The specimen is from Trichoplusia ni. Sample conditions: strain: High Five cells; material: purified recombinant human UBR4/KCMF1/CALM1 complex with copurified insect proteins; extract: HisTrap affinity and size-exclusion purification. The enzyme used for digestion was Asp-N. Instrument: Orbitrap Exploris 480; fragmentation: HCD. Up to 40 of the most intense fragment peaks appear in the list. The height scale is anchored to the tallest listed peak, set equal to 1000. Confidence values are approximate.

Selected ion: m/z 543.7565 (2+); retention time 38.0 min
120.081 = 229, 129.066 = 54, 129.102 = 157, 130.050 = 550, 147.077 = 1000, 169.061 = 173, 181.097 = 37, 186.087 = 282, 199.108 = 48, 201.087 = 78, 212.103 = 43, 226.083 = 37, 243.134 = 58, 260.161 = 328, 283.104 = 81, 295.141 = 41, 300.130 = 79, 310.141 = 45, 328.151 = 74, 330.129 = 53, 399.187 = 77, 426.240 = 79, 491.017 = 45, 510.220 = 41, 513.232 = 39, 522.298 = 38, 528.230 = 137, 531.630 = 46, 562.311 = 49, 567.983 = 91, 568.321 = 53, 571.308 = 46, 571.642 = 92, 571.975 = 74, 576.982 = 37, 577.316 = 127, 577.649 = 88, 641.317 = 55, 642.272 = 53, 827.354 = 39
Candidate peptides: {"GQNPTEAELQ": 0.85}
Elemental formula: C44H71N13O19 | Calculated mass: 1085.4989 Da | Error: -0.4 ppm | Bond coverage: 4 of 9 | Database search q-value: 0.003 | Source protein: Calmodulin isoform X1 (LOC113505800, A0A7E5WVW2) | Neutral mass: 1085.498 Da | Termini: one end was not made by the enzyme | Order not shown by the fragments: G1-Q2, P4-E8
Peak assignments: 129.066 -> y1-18, 130.050 -> y1-17, 147.077 -> y1, 169.061 -> b2-17, 181.097 -> internal PT-18, 186.087 -> b2, 199.108 -> internal PT, 201.087 -> internal EA, 212.103 -> internal NP, 243.134 -> y2-17, 260.161 -> y2, 283.104 -> b3-17, 300.130 -> b3, 310.141 -> internal PTE-18, 328.151 -> internal PTE, 330.129 -> internal EAE, 399.187 -> internal PTEA, 528.230 -> internal PTEAE, 641.317 -> internal PTEAEL, 827.354 -> b8